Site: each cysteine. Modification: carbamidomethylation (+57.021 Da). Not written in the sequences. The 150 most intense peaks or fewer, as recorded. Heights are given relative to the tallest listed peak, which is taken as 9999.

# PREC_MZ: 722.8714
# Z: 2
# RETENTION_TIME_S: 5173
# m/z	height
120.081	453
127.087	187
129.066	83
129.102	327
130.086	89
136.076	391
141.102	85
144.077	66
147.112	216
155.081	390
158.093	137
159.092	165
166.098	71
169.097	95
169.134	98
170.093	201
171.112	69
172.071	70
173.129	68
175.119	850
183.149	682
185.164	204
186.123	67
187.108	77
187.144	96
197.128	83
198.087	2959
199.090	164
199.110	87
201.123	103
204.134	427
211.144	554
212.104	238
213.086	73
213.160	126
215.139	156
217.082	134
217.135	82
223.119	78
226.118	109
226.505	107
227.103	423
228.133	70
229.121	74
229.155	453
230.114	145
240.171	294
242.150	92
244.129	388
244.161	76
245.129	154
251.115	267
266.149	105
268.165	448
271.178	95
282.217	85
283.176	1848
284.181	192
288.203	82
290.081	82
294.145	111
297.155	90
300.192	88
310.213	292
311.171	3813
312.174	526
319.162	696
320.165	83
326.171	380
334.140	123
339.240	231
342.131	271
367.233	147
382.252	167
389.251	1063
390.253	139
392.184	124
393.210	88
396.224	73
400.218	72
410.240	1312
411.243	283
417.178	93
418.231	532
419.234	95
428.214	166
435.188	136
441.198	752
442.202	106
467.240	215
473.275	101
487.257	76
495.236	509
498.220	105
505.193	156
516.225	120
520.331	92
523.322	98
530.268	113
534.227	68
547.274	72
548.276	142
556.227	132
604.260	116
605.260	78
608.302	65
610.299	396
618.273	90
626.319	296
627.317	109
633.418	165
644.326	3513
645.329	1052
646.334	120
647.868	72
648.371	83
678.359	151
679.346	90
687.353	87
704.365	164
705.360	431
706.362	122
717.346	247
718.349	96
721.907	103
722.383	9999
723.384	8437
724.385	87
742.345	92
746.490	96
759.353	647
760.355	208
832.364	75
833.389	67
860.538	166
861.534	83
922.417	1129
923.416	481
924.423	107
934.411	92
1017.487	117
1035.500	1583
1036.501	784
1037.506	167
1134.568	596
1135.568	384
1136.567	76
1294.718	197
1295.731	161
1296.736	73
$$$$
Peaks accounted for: 129.102 = y1-H2O; 130.086 = y1-NH3; 136.076 = imm Y; 147.112 = y1; 170.093 = a2; 183.149 = internal PL-CO; 185.164 = internal LV-CO; 186.123 = y2-H2O; 187.108 = y2-NH3; 198.087 = b2; 199.090 = b2 isotope; 199.110 = internal PE-CO; 204.134 = y2; 211.144 = internal PL; 213.086 = internal DP; 213.160 = internal LV; 227.103 = internal PE; 283.176 = a3; 284.181 = a3 isotope; 310.213 = internal PLV; 311.171 = b3; 312.174 = b3 isotope; 319.162 = y3; 320.165 = y3 isotope; 326.171 = internal PEV; 342.131 = internal DPE; 392.184 = internal IYD; 400.218 = y4-H2O; 410.240 = b4; 411.243 = b4 isotope; 418.231 = y4; 419.234 = y4 isotope; 441.198 = internal DPEV; 442.202 = internal DPEV isotope; 498.220 = internal PEVDG; 505.193 = internal YDPE; 523.322 = b5; 547.274 = y5; 626.319 = y6-H2O; 627.317 = y6-H2O isotope; 644.326 = y6; 645.329 = y6 isotope; 646.334 = y6 2nd isotope; 759.353 = y7; 760.355 = y7 isotope; 922.417 = y8; 923.416 = y8 isotope; 924.423 = y8 2nd isotope; 1017.487 = y9-H2O; 1035.500 = y9; 1036.501 = y9 isotope; 1037.506 = y9 2nd isotope; 1134.568 = y10; 1135.568 = y10 isotope; 1136.567 = y10 2nd isotope
Best candidate: (carb)-GPLVIYDPEVDGK, 85% / anything else, 15%
Chemical formula: C65H101N15O22
Calculated mass: 1443.7246 Da
Precursor mass error: +2.6 ppm
Intensity explained: 47%
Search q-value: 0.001
Protein match: 60S ribosomal protein L4B (RPL4B, A0ABP0D1H4)
Neutral mass: 1443.728 Da
Order not shown by the fragments: G1-P2

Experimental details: Sampled organism(s): Sporothrix sp. EVs lyophilized, bead-lysed in 8 M urea, reduced (DTT), alkylated (iodoacetamide), trypsin-digested, stage-tip desalted; nanoLC C18 90-min gradient on Orbitrap Exploris 480, DDA with HCD. Peptides were produced with trypsin as the protease. Spectra from Orbitrap Exploris 480, fragmentation method HCD.